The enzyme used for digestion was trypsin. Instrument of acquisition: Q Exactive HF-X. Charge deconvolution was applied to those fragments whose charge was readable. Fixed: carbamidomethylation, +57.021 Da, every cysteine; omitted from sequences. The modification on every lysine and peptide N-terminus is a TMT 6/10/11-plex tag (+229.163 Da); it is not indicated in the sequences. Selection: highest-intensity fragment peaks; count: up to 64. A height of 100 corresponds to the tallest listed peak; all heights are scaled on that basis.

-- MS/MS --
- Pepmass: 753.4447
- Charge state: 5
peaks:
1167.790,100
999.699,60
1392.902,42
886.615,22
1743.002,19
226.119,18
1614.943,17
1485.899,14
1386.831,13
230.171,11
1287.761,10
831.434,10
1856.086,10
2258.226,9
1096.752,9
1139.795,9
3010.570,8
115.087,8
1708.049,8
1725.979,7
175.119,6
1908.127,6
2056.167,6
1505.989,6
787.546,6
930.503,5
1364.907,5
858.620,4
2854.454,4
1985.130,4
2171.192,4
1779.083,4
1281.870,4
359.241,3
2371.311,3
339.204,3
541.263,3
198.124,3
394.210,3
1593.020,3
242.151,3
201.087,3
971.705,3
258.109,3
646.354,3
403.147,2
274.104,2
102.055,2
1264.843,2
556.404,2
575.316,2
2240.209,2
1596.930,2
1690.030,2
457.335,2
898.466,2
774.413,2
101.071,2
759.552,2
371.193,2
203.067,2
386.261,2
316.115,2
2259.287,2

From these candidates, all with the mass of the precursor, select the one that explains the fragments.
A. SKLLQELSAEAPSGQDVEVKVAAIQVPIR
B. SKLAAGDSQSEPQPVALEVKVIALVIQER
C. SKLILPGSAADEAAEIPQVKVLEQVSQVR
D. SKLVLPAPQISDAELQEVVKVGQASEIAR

D, sequence SKLVLPAPQISDAELQEVVKVGQASEIAR.

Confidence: 0.95
Interpreted peaks: 1167.790 b7, 999.699 b5, 1392.902 b9, 886.615 b4, 1743.002 y14, 226.119 int. PQ, 1614.943 y13, 1485.899 y12, 1386.831 y11, 230.171 tag ion, 1287.761 y10, 831.434 y8, 1856.086 y15, 2258.226 y19, 1096.752 b6, 1139.795 a7, 1708.049 b12, 1725.979 y14-NH3, 175.119 y1, 1908.127 b14, 2056.167 y17, 1505.989 b10, 787.546 b3, 930.503 y9, 1364.907 a9, 858.620 a4, 1985.130 y16, 2171.192 y18, 1779.083 b13, 359.241 y3, 2371.311 y20, 339.204 int. PQI, 541.263 int. PQISD, 198.124 int. PQ-CO, 394.210 int. PAPQ, 1593.020 b11, 242.151 int. QI, 201.087 int. AE, 971.705 a5, 258.109 int. QE, 646.354 y6, 403.147 int. SDAE, 274.104 int. SDA, 102.055 imm E, 1264.843 b8, 556.404 int. VVK, 575.316 y5, 2240.209 y19-H2O, 1596.930 y13-H2O, 1690.030 b12-H2O, 457.335 int. VK, 774.413 y7, 101.071 imm Q, 759.552 a3, 371.193 int. ELQ, 203.067 int. SD, 316.115 int. DAE